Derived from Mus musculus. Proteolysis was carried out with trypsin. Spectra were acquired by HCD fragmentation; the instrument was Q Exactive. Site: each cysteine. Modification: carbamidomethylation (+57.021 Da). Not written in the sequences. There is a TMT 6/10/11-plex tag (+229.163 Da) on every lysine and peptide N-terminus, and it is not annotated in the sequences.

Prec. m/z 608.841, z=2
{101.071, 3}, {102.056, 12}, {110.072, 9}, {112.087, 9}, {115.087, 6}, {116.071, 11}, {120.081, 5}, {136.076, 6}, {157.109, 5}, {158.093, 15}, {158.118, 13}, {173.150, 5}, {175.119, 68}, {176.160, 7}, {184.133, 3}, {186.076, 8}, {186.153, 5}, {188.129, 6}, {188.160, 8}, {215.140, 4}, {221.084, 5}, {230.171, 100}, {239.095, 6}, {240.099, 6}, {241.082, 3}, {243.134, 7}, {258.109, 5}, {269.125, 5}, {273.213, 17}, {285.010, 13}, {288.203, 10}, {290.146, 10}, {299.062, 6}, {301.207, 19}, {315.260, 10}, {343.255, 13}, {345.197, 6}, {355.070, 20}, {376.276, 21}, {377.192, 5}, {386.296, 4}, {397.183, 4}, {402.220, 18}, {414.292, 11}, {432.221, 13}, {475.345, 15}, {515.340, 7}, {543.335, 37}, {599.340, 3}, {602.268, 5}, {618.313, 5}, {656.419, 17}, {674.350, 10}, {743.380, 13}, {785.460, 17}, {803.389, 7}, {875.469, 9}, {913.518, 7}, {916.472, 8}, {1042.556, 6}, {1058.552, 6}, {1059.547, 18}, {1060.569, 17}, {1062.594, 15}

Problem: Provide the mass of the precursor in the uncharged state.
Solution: 1215.667 Da, from (m/z − 1.00728) × 2.

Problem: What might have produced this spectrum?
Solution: ALELEQER (99%)

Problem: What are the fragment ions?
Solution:
230.171 → cleaved tag
175.119 → y1
543.335 → b3
301.207 → b1
273.213 → a1
785.460 → b5
656.419 → b4
158.093 → y1-NH3
432.221 → y3
102.056 → Imm-E
414.292 → b2
674.350 → y5
112.087 → Imm-R-NH3
916.472 → y7
913.518 → b6
515.340 → a3
803.389 → y6
1042.556 → b7
157.109 → y1-H2O
386.296 → a2
101.071 → Imm-Q

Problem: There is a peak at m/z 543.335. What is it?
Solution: m/z: 543.335 | Ion: b3 | Description: the first 3 residues (ALE), charge 1+

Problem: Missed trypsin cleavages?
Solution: No site was missed.